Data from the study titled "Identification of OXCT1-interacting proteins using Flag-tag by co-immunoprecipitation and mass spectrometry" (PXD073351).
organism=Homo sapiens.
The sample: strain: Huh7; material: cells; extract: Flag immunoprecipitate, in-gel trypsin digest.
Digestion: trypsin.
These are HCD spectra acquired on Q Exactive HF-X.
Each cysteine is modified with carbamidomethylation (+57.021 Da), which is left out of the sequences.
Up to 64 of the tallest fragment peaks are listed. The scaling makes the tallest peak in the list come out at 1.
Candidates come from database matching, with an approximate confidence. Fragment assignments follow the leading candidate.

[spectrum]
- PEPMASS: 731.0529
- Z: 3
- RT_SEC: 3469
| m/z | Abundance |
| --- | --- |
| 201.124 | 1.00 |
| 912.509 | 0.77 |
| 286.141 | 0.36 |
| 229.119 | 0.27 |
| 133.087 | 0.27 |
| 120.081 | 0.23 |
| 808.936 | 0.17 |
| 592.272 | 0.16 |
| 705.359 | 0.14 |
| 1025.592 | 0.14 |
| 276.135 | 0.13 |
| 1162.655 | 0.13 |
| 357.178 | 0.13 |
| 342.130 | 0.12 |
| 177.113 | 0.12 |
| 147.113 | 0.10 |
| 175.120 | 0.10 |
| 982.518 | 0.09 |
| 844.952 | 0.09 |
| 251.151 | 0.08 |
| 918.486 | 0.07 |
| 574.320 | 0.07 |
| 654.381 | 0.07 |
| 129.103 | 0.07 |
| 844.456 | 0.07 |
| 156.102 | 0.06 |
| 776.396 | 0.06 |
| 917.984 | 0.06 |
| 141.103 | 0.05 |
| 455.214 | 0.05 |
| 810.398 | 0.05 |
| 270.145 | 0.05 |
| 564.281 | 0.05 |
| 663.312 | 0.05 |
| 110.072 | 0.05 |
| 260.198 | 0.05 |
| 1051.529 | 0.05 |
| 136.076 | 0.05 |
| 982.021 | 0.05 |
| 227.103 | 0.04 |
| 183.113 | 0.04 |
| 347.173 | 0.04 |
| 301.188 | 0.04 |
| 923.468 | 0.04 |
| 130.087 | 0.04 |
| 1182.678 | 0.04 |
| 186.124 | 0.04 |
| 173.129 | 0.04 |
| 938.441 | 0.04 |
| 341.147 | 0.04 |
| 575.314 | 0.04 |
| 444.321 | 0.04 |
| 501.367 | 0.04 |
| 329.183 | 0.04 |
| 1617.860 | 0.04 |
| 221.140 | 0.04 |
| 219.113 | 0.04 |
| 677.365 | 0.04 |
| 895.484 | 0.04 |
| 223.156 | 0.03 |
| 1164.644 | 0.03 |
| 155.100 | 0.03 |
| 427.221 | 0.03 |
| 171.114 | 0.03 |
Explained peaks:
m/z 201.124: a2
m/z 912.509: y7
m/z 286.141: b3
m/z 229.119: b2
m/z 120.081: imm(F)
m/z 808.936: y13++
m/z 592.272: internal PEDIH
m/z 705.359: internal PEDIHI
m/z 1025.592: y8
m/z 276.135: internal GAF
m/z 1162.655: y9
m/z 357.178: b4
m/z 342.130: internal PED
m/z 175.120: y1
m/z 982.518: y17++ isotope
m/z 844.952: y14++ isotope
m/z 251.151: internal IH
m/z 918.486: y15++ isotope
m/z 844.456: y14++
m/z 917.984: y15++
m/z 455.214: internal PEDI
m/z 110.072: imm(H)
m/z 136.076: imm(Y)
m/z 982.021: y17++
m/z 227.103: internal PE
m/z 347.173: internal GAFA
m/z 329.183: a4
m/z 219.113: internal AF
m/z 895.484: y7-NH3
m/z 223.156: internal IH-CO
m/z 171.114: internal IG
Best hit: DIGAFAPEDIHIPQIYVHR
Match confidence: 99%
Molecular formula: C101H151N27O28
Calculated mass: 2190.1222 Da
Mass error: +6.7 ppm
Bond coverage: 9 of 18
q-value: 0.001
From protein: Succinyl-CoA:3-ketoacid coenzyme A transferase 1, mitochondrial (OXCT1, P55809)
Taxon: Homo sapiens
Observed mass: 2190.137 Da
Cleavage: one end was not made by the enzyme
Residues the ladder does not order: D1-I2, P7-I10, P13-H18